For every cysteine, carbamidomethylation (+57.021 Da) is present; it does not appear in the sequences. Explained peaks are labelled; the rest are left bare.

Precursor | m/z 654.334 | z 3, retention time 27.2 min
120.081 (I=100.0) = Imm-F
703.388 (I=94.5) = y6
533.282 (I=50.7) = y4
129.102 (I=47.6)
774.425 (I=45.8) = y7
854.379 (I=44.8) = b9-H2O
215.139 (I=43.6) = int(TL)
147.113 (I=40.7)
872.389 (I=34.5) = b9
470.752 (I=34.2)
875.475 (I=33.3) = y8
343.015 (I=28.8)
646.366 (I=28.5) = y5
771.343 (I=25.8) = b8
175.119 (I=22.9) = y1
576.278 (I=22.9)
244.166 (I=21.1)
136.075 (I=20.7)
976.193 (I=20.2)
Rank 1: GFSHAEAATLTTAGLTAWR
Posterior probability: 90%
Modified residues: none; Explained intensity: 69%; Cleavages seen: 8 of 18; Measured neutral mass: 1959.980 Da

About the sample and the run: Recorded for this sample: material: biological traces on historical clothing; extract: SDS-PAGE single band, trypsin digest. Peptides were produced with trypsin as the protease. The instrument was Orbitrap Astral.